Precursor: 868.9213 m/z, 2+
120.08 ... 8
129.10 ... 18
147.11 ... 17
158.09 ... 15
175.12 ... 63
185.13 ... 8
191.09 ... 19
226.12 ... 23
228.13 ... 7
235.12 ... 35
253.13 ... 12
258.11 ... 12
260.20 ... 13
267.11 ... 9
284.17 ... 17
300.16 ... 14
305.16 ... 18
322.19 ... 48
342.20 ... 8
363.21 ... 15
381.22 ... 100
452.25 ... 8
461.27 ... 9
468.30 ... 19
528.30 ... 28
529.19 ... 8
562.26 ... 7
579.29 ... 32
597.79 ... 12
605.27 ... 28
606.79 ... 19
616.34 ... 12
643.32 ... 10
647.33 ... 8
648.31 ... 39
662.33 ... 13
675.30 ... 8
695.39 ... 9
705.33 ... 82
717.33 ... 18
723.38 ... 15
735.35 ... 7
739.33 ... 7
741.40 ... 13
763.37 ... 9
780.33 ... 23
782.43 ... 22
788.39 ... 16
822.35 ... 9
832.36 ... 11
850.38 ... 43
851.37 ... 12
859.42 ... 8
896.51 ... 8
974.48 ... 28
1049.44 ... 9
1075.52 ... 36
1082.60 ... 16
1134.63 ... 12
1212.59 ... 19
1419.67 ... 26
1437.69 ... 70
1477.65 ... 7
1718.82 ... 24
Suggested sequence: LADPQHTWGDNNQIK
How sure: 0.99
Molecular formula: C75H113N23O25
Calculated monoisotopic mass: 1735.8278 Da
Precursor error: +0.1 ppm
Intensity explained: 27%
Bond coverage: 10 of 14
From protein: Glycine betaine transport system permease protein OpuAB (opuAB2, A0ABY3Z9T1)
Species: Streptomyces rimosus
Annotation:
129.10 → y1-H2O
147.11 → y1
185.13 → b2
260.20 → y2
300.16 → b3
597.79 → y10-H2O(2+)
606.79 → y10(2+)
616.34 → y5
662.33 → b6
675.30 → b12(2+)
739.33 → b13(2+)
763.37 → b7
788.39 → y7
974.48 → y8
1075.52 → y9
1212.59 → y10
1419.67 → y12-H2O
1437.69 → y12
1477.65 → b13

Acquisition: The sample analysed here came from Streptomyces rimosus subsp. rimosus. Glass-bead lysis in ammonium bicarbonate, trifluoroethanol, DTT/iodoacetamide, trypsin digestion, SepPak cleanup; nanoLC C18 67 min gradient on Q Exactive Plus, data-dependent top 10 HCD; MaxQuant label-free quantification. Experimental condition: material: cells. Proteolytic enzyme: trypsin. Processing: isotope clusters collapsed and converted to charge 1; other peaks left as measured.